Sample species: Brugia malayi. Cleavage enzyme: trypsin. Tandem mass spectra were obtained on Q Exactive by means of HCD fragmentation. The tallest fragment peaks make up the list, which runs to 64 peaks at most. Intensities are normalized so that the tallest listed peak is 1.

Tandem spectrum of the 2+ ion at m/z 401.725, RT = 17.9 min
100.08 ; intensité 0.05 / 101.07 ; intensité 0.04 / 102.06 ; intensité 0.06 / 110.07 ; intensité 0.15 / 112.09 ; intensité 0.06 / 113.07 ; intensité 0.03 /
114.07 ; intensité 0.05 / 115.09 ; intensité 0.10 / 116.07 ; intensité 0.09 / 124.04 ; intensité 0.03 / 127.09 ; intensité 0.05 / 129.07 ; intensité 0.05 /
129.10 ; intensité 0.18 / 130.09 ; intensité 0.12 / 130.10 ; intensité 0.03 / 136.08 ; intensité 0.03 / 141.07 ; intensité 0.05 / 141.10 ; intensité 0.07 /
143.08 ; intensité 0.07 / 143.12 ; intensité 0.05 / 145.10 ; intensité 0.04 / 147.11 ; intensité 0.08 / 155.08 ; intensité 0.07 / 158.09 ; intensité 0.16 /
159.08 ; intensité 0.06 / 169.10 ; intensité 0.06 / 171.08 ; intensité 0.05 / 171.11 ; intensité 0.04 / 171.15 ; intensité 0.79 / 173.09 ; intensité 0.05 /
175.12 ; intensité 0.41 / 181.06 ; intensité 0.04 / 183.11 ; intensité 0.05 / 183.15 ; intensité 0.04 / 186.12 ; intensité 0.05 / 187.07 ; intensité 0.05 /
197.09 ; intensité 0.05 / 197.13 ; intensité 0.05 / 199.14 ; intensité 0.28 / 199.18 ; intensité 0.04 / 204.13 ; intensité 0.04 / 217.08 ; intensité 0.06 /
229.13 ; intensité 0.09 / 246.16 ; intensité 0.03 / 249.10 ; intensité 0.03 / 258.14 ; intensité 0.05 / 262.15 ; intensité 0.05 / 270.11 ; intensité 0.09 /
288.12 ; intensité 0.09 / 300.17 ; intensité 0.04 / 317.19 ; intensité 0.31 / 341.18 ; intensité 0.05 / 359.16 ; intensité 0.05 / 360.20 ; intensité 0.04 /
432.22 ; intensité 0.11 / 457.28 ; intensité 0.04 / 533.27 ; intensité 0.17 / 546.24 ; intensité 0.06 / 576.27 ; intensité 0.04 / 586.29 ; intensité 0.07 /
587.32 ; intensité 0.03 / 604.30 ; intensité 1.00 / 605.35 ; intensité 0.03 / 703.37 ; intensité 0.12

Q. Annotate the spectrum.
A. y1+ (175.12), y2+ (246.16), y3+ (317.19), y4+ (432.22), y5+ (533.27), y6+ (604.30), y7+ (703.37), b2+ (199.14), y1-NH3+ (158.09), y2-NH3+ (229.13), y3-NH3+ (300.17), y6-H2O+ (586.29), a2+ (171.15), internal AA-CO (115.09), internal AA (143.08), internal VA-CO (143.12), internal AT-CO (145.10), internal AT-H2O (155.08), internal DA-CO (159.08), internal VA (171.11), internal AT (173.09), internal DA (187.07), internal TD (217.08), internal ATD-H2O (270.11), internal ATD (288.12), internal ATDA (359.16), imm(R-NH3) (112.09)

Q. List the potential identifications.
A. VVATDAAR
Probability correct: 0.99